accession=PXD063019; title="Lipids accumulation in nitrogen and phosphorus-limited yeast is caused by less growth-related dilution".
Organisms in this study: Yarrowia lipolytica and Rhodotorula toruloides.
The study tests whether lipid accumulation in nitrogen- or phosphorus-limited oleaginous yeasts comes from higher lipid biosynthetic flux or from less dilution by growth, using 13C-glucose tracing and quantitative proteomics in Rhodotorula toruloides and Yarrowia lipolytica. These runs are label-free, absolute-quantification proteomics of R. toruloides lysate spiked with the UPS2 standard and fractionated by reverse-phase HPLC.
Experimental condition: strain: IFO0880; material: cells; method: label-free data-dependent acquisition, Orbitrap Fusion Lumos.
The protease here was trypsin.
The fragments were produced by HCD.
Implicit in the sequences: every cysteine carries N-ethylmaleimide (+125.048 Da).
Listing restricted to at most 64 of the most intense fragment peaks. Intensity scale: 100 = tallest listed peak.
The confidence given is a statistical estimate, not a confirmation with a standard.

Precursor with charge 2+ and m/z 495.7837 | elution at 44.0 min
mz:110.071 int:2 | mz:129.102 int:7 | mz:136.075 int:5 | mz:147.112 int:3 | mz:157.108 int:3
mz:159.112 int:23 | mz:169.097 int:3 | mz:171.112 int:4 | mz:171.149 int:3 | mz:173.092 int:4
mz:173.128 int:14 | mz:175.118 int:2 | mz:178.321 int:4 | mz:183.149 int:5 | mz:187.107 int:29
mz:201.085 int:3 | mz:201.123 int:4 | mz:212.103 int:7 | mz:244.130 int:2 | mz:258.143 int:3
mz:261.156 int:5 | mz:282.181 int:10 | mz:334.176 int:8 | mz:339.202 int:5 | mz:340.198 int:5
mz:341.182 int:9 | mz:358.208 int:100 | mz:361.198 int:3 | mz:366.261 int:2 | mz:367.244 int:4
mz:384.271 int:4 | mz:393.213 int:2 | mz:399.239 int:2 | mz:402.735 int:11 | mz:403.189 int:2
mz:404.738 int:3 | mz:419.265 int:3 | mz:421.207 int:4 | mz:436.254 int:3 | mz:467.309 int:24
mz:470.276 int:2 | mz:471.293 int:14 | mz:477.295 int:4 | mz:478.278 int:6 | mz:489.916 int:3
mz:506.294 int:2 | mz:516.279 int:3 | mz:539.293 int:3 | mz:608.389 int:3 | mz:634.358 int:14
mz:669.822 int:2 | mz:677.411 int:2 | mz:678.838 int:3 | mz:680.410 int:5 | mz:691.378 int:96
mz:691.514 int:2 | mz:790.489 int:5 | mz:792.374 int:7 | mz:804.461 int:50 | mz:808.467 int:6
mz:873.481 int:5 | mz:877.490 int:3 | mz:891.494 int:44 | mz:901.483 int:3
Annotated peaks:
147.112 → y1 +K
261.156 → y2 +N
358.208 → y3 +P
471.293 → y4 +I
634.358 → y5 +Y
691.378 → y6 +G
804.461 → y7 +I
402.735 → y7^2+
891.494 → y8 +S
187.107 → b2 +VS
129.102 → y1-H2O
244.130 → y2-NH3
340.198 → y3-H2O
341.182 → y3-NH3
873.481 → y8-H2O
169.097 → b2-H2O
282.181 → b3-H2O
339.202 → b4-H2O
159.112 → a2
171.112 → internal-IG
173.128 → internal-SI-CO
201.123 → internal-SI
212.103 → internal-PN
258.143 → internal-SIG
334.176 → internal-IGY
421.207 → internal-SIGY
136.075 → imm. Y
Candidate: VSIGYIPNK
Estimated confidence: high
Other candidates: none
Mods: none | Calculated monoisotopic mass: 989.5546 Da | Intensity explained: 77% | Neutral mass: 989.553 Da | Order taken from the database: none